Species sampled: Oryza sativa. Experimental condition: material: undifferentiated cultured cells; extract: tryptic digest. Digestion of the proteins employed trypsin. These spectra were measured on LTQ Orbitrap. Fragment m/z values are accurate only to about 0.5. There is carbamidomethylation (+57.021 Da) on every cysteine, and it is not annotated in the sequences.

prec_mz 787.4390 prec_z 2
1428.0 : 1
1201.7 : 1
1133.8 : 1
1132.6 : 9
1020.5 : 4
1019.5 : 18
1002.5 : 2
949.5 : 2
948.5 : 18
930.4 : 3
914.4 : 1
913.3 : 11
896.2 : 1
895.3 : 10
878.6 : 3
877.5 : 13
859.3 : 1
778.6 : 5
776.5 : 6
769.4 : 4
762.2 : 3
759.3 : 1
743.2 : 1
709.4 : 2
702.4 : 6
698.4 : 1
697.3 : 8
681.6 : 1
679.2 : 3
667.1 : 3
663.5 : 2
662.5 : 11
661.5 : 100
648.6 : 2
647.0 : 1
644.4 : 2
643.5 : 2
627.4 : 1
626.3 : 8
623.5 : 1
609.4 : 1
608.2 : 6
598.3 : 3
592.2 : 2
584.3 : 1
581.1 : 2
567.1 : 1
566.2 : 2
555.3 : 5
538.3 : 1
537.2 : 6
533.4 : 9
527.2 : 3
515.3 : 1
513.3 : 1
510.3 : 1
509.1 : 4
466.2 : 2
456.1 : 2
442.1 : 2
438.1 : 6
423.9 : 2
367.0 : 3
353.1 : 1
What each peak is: 661.5 -> y(5); 776.5 -> y(6); 877.5 -> y(7); 948.5 -> y(8); 1019.5 -> y(9); 1132.6 -> y(10); 667.1 -> y(12) 2+; 702.4 -> y(13) 2+; 442.1 -> b(5); 555.3 -> b(6); 626.3 -> b(7); 697.3 -> b(8); 913.3 -> b(10); 930.4 -> y(8)-H2O; 537.2 -> b(6)-H2O; 608.2 -> b(7)-H2O; 679.2 -> b(8)-H2O; 895.3 -> b(10)-H2O; 527.2 -> a(6); 598.3 -> a(7); 778.6 -> parent-H2O 2+; 538.3 -> b(6)-H2O isotope; 627.4 -> b(7) isotope; 662.5 -> y(5) isotope; 698.4 -> b(8) isotope; 878.6 -> y(7) isotope; 896.2 -> b(10)-H2O isotope; 914.4 -> b(10) isotope; 949.5 -> y(8) isotope; 1020.5 -> y(9) isotope; 1133.8 -> y(10) isotope
Proposed peptide: AVASLLAATDPFNRK
Estimated confidence: 0.99
PTMs: none | Mass error: +0.7 ppm | Intensity explained: 80% | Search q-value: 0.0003 | Neutral mass: 1572.863 Da